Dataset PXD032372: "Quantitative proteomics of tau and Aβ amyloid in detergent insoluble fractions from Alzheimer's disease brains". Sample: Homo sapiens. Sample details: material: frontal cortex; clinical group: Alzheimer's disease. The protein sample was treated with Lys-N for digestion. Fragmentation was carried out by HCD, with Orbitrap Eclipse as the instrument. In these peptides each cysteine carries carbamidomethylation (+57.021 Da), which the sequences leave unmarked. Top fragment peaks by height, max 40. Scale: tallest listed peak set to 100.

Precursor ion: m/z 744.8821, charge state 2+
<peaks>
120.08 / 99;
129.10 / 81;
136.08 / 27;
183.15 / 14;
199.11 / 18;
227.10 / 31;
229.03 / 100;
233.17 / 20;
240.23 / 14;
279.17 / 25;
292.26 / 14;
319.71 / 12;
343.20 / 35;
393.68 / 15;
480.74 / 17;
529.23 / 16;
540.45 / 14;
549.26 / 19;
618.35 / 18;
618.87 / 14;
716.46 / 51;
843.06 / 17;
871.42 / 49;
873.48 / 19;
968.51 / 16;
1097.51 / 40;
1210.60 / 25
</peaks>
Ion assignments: y2 279.17 | y5 618.35 | b3 343.20 | b8 871.42 | b10 1097.51 | b10++ 549.26 | b11 1210.60 | b2-NH3 227.10 | internal PSSEQ 529.23 | Imm-F 120.08
Interpretation: KDVPSSEQPELFL, 90%
Formula: C67H105N15O23 | Precursor error: -0.8 ppm | Matched intensity: 44% | Bonds covered: 4 of 12